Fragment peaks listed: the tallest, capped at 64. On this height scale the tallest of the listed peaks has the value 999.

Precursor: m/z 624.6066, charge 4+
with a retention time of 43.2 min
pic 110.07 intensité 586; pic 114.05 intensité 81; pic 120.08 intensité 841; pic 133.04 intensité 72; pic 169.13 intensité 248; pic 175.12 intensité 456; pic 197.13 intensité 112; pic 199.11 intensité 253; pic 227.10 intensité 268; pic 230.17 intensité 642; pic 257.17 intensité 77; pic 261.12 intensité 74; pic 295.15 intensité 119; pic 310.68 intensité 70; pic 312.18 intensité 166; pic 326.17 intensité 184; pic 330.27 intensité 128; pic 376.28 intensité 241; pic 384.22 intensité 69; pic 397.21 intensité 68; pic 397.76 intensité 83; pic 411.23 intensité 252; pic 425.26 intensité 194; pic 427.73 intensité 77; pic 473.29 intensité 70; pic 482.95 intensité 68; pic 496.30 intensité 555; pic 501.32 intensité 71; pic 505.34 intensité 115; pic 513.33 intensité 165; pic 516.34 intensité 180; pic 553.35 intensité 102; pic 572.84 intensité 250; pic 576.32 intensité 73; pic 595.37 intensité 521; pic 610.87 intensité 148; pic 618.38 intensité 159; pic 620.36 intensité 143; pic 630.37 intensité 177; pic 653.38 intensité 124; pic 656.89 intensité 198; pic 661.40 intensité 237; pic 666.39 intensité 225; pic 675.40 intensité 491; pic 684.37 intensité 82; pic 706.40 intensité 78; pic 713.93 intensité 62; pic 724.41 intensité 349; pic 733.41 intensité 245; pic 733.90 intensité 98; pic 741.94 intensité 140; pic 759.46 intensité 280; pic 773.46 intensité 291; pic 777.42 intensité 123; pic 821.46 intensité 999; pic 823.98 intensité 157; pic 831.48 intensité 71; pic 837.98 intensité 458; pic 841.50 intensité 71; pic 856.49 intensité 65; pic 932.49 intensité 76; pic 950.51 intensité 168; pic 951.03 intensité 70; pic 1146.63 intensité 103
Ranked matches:
#1 [+42.0106]-AFK[+229.1629]DTGK[+229.1629]TPVEPEVAIHR | 99%
Mass error: +0.9 ppm; Explained intensity: 74%; Backbone bonds with an ion: 15 of 17; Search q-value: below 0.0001; From protein: Small ribosomal subunit protein uS10 (Rps20, P60867); Position in protein: 2-19; Species: Mus musculus; Precursor neutral mass: 2494.397 Da
Annotation: 110.07 [H immonium] | 114.05 [b1] | 120.08 [F immonium] | 169.13 [int PV-CO] | 175.12 [y1] | 197.13 [int PV] | 199.11 [int TP] | 227.10 [int EP] | 230.17 [cleaved tag] | 261.12 [b2] | 295.15 [y2-NH3] | 312.18 [y2] | 326.17 [int PVE] | 397.21 [int PEVA] | 411.23 [y7++] | 425.26 [y3] | 473.29 [int K[+229.1629]D] | 482.95 [b9+++] | 496.30 [y4] | 505.34 [int FK[+229.1629]] | 516.34 [int TGK[+229.1629]] | 595.37 [y5] | 618.38 [b3] | 620.36 [int FK[+229.1629]D] | 666.39 [b8-H2O++] | 675.40 [b8++] | 706.40 [y6-H2O] | 724.41 [y6] | 733.41 [b4] | 773.46 [b10++] | 821.46 [y7] | 831.48 [y13++] | 837.98 [b11++] | 932.49 [y8-H2O] | 950.51 [y8] | 951.03 [b13++] | 1146.63 [y10]

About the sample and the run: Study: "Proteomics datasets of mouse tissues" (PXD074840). The sample was taken from Mus musculus. Conditions of this sample: strain: C57BL/6N; sex: male and female mixed in TMT set. Protease for the digest: trypsin. Fragmentation was carried out by HCD, with Orbitrap Exploris 240 as the instrument.